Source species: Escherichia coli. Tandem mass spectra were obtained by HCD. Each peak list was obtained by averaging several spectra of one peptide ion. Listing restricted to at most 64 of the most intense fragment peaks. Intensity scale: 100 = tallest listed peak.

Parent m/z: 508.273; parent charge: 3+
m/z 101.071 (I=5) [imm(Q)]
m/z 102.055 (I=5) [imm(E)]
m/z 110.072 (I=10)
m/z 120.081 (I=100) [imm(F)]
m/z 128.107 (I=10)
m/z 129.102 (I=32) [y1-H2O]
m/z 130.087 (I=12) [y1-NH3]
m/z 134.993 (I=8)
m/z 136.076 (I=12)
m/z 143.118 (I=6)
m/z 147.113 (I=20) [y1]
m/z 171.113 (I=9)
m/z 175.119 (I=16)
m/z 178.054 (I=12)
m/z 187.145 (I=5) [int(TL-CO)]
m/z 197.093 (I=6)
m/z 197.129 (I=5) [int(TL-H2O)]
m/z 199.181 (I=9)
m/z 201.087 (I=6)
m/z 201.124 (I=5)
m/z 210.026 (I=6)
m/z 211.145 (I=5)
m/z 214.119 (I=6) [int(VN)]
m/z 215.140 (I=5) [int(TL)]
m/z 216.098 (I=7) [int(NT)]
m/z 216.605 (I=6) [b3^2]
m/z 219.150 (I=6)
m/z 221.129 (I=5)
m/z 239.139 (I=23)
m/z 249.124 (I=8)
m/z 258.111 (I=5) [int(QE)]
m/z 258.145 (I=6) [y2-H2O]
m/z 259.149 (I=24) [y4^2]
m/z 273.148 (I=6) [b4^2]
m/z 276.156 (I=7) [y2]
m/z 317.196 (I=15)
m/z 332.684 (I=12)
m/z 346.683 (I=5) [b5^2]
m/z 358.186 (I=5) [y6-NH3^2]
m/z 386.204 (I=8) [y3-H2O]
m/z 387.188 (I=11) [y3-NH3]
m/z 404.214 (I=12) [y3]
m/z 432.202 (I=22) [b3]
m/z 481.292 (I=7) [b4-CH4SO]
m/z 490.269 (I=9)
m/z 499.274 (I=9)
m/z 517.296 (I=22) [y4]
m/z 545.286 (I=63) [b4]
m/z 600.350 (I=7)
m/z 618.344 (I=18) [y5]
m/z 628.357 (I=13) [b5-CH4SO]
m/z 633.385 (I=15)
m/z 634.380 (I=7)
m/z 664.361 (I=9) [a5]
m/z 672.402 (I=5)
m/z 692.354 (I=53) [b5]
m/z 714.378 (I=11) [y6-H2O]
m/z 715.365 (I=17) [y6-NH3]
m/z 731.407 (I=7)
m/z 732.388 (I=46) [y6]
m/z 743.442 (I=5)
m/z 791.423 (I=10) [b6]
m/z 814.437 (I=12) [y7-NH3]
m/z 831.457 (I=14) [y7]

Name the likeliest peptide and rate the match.
1. M(ox)RQLFVNTLQEK (0.99)